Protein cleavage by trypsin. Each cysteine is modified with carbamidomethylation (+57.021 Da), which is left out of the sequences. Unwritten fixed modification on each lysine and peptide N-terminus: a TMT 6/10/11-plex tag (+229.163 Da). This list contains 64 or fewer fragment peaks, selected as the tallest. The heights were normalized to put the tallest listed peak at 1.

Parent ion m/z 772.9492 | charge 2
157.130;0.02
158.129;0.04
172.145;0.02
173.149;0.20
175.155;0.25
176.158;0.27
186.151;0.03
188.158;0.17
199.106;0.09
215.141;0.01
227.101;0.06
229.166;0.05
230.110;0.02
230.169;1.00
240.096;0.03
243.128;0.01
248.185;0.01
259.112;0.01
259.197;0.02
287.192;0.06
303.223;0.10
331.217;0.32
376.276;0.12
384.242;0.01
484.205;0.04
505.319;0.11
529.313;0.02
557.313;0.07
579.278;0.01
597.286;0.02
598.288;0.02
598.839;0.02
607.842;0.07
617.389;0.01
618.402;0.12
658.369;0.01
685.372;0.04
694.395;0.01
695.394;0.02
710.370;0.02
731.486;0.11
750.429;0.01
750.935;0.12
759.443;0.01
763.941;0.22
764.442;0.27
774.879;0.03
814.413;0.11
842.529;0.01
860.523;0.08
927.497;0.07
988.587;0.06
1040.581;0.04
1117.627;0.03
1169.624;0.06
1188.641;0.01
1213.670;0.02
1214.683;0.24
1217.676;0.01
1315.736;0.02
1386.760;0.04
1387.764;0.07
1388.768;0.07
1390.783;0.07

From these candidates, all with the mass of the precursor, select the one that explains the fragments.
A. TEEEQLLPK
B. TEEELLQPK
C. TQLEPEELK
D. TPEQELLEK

Candidate D. Count the b and y ions that match: 5 for A, 5 for B, 7 for C and 16 for D.

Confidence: secure, 99%
Assignments: 230.169 is cleaved tag, 331.217 is b1, 764.442 is precursor-NH3++, 1214.683 is y8, 763.941 is precursor-H2O++, 618.402 is y3, 376.276 is y1, 731.486 is y4, 814.413 is b5, 505.319 is y2, 303.223 is a1, 199.106 is internal PE-CO, 860.523 is y5, 607.842 is y8++, 927.497 is b6, 557.313 is b3, 1169.624 is b8, 227.101 is internal PE, 988.587 is y6, 1040.581 is b7, 484.205 is internal PEQE, 685.372 is b4, 1117.627 is y7, 529.313 is a3, 597.286 is internal PEQEL, 710.370 is internal PEQELL, 598.839 is y8-H2O++